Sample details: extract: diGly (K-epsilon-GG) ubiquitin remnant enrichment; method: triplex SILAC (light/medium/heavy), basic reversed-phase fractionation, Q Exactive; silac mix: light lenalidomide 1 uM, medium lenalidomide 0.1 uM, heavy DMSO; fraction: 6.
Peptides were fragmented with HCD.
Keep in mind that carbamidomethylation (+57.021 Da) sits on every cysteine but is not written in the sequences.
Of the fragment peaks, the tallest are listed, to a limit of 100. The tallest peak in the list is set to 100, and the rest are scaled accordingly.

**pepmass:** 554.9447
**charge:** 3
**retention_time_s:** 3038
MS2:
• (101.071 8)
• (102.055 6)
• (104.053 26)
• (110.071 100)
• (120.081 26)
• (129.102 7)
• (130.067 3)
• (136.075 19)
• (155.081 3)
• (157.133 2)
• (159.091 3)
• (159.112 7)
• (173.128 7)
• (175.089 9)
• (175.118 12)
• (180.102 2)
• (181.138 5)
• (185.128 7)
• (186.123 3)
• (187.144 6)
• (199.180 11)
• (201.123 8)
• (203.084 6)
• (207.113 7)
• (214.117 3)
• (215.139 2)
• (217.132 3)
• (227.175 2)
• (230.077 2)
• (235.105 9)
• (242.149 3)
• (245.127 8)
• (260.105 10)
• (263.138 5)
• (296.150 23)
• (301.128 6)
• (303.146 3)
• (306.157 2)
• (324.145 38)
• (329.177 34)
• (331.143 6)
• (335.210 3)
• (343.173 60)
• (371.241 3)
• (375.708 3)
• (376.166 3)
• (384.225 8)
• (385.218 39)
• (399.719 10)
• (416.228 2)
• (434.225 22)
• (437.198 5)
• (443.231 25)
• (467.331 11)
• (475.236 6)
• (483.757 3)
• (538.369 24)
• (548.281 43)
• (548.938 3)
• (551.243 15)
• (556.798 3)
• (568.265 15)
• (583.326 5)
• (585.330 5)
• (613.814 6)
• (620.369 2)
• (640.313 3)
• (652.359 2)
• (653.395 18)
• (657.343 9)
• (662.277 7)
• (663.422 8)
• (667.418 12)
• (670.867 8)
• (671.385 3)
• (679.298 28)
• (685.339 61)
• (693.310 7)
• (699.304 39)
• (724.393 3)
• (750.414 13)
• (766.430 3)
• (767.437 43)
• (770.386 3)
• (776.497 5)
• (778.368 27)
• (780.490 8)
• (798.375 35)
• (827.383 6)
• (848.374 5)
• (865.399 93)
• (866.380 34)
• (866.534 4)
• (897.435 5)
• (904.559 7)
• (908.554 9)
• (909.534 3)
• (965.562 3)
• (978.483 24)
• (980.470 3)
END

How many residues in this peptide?
13 amino acid residues.

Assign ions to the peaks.
mz,ion
110.071,imm. H
865.399,y7
685.339,b5
343.173,b5++
548.281,b4
385.218,b3
679.298,y5
778.368,y6
104.053,imm. M
443.231,b7++
978.483,y8
434.225,b7-H2O++
136.075,imm. Y
551.243,y4
175.118,y1
399.719,b6++
657.343,a5
101.071,imm. Q
201.123,IS internal
173.128,IS-CO internal
662.277,y5-NH3
301.128,YH internal
613.814,b10++
848.374,y7-NH3
437.198,y3
556.798,b9++
548.938,parent-H2O+++
483.757,b8-H2O++
306.157,y2

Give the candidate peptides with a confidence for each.
  RLDYHISVQNMMR: very strong, 99%

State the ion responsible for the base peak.
m/z 110.071 is assigned as imm. H, that is, the immonium ion of histidine.

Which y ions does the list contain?
y1, y2, y3, y4, y5, y6, y7 and y8.